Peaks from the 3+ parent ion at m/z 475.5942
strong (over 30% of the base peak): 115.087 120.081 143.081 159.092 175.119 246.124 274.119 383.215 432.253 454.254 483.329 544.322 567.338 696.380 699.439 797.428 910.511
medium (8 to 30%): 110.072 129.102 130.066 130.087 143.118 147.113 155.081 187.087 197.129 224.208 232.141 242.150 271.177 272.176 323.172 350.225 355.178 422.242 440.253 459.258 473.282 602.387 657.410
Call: AAVSWLTELAAHR, probability 99%
Modified residues: none
Molecular formula: C64H101N19O18
Intensity explained: 53%
Backbone bonds with an ion: 9 of 12
Order not fixed by the main ion series: S4-W5, A11-H12
Fragment ions:
* 110.072 = imm(H)
* 115.087 = a2
* 143.081 = b2
* 159.092 = imm(W)
* 175.119 = y1
* 242.150 = b3
* 246.124 = internal SW-CO
* 274.119 = internal SW
* 383.215 = y3
* 454.254 = y4
* 567.338 = y5
* 696.380 = y6
* 797.428 = y7
* 910.511 = y8

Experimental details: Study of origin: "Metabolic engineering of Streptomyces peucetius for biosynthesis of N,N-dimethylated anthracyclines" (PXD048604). Material from Streptomyces peucetius subsp. caesius was analysed. Digestion enzyme: trypsin. Fragmentation: HCD; instrument: Q Exactive HF.